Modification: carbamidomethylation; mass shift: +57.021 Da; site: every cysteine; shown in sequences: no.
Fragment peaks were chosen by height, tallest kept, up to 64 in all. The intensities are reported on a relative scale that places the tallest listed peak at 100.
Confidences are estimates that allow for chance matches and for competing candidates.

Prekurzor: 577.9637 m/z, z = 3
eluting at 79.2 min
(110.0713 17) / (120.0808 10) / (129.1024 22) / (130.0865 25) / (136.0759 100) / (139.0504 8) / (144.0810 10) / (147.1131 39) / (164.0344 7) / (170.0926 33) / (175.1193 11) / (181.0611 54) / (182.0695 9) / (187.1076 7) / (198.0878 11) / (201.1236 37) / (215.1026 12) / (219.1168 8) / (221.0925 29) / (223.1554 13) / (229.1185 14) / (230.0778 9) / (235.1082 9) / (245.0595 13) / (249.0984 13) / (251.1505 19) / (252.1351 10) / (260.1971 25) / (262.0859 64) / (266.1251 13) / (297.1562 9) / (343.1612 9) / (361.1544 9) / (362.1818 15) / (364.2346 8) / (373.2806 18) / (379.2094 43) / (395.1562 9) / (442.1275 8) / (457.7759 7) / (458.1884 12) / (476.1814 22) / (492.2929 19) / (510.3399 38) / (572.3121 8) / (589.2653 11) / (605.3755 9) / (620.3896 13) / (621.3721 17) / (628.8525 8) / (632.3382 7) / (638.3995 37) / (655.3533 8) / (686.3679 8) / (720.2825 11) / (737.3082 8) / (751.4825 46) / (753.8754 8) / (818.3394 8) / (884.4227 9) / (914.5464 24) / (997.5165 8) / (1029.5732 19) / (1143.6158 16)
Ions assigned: 147.1131 [y1]; 260.1971 [y2]; 373.2806 [y3]; 510.3399 [y4]; 638.3995 [y5]; 751.4825 [y6]; 914.5464 [y7]; 457.7759 [y7^2+]; 1029.5732 [y8]; 1143.6158 [y9]; 572.3121 [y9^2+]; 628.8525 [y10^2+]; 686.3679 [y11^2+]; 262.0859 [b2]; 361.1544 [b3]; 476.1814 [b4]; 589.2653 [b5]; 818.3394 [b7]; 129.1024 [y1-H2O]; 130.0865 [y1-NH3]; 621.3721 [y5-NH3]; 198.0878 [b2-CH4SO]; 245.0595 [b2-NH3]; 297.1562 [b3-CH4SO]; 187.1076 [internal VD-CO]; 201.1236 [internal DL-CO]; 215.1026 [internal VD]; 223.1554 [internal HI-CO]; 229.1185 [internal DL]; 230.0778 [internal ND]; 251.1505 [internal HI]; 266.1251 [internal QH]; 343.1612 [internal DLN]; 364.2346 [internal HIL]; 379.2094 [internal LQH]; 458.1884 [internal DLND]; 492.2929 [internal LQHI]; 110.0713 [H immonium]; 136.0759 [Y immonium]
Candidate: NM[+15.9949]VDLNDYLQHILK
Reliability: 0.99
Cleavages seen: 12 of 13 | Order taken from the database: N1-M2

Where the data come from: Biological source: Homo sapiens. The sample: clinical group: histologically normal; time: adult; material: natural killer cells; extract: SDS-PAGE gel protein fractionation; method: gel fractionation, LTQ Orbitrap Elite; fraction: 23. MS2 fragmentation method: HCD.